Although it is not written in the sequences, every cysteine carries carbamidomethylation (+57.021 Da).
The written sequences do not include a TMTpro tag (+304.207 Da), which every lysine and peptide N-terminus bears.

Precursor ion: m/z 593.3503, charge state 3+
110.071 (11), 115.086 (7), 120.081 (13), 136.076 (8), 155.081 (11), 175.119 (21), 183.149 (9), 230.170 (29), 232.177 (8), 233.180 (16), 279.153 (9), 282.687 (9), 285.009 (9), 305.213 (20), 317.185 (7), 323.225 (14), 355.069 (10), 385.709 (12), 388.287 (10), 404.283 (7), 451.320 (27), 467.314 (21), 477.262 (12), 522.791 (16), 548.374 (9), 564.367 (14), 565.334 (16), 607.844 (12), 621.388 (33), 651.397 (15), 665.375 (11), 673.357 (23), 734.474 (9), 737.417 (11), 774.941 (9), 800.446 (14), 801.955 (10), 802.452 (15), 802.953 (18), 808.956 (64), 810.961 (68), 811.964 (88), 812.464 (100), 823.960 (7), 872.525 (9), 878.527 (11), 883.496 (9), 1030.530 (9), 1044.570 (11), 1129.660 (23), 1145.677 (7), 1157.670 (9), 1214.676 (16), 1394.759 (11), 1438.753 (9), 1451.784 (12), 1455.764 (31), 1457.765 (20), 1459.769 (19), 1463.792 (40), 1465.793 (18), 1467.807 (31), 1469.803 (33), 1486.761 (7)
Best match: GDRGPIGSIGP[+15.9949]K
Conf.: 90%
Alternatives: none
Calculated mass: 1777.0343 Da
Precursor error: -3.0 ppm
Cleavages seen: 7 of 11
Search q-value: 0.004
Organism: Homo sapiens
Precursor neutral mass: 1777.029 Da
Residues whose order the peaks leave open: G1-D2, G4-I6, G7-S8
Ion assignments:
282.69,y2++
305.21,cleaved tag
317.19,b3++
385.71,b5-NH3++
451.32,y1+
477.26,b2+
522.79,b8++
564.37,y2+
607.84,b10++
621.39,y3+
651.40,y10++
673.36,b4-NH3+
734.47,y4+
878.53,y6+
883.50,b6-NH3+
1044.57,b8+
1145.68,y9+
1214.68,b10+

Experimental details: Sampled organism(s): Homo sapiens. Enzyme used for proteolysis: trypsin. The peptide ions were fragmented by HCD; the mass spectrometer was Orbitrap Exploris 480.